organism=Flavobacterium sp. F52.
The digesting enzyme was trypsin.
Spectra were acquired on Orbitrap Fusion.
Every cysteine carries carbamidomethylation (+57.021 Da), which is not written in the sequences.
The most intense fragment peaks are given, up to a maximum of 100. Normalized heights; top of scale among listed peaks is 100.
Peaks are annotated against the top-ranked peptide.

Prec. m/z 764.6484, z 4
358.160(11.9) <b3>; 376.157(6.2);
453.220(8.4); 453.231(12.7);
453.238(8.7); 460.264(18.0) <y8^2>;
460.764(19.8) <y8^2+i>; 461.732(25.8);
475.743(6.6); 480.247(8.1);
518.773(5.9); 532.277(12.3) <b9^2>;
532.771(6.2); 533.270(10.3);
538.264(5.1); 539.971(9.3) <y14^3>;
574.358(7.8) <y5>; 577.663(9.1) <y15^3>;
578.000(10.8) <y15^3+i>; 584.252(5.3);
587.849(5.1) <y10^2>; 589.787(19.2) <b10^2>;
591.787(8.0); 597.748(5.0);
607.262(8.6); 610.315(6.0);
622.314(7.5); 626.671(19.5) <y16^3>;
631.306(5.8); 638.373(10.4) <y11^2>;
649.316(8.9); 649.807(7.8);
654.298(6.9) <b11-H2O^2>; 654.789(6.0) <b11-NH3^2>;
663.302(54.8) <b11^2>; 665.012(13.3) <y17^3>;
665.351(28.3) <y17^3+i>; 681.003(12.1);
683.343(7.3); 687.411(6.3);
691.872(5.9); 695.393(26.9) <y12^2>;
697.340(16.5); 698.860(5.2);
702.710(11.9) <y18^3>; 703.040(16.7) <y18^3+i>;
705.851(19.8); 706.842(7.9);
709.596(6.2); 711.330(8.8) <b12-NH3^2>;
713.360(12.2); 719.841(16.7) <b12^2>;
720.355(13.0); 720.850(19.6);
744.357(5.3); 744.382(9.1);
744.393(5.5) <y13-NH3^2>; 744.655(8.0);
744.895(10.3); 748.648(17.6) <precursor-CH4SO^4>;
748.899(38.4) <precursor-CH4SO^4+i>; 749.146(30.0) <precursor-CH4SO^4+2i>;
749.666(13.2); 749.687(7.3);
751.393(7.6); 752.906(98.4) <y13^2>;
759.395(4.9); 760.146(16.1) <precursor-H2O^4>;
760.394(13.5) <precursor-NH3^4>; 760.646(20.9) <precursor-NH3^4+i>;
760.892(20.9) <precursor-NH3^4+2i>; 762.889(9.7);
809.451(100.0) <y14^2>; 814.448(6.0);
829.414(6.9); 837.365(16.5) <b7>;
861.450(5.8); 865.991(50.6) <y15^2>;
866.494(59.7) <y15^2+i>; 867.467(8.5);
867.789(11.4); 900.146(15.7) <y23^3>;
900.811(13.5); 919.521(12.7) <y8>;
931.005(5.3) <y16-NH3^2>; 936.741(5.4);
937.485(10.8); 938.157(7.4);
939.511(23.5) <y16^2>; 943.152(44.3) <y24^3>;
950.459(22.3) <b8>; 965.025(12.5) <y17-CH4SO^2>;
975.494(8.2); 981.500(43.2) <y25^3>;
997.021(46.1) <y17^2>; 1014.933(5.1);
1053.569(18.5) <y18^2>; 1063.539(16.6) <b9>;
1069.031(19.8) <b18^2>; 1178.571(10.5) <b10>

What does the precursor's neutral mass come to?
With 1.00728 as the proton mass, (m/z − 1.00728) × 4 = 3054.564 Da.

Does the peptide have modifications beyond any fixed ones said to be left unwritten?
Yes, specifically oxidation on M11.

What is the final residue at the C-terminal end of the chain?
Lysine, symbol K.

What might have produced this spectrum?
{"LDEVDHQILDM[Oxidation]LIDNTRVPFTDIAKK": "high, 99%"}

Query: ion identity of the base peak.
m/z: 809.451 | Ion: y14^2 | Description: the last 14 residues (IDNTRVPFTDIAKK), charge 2+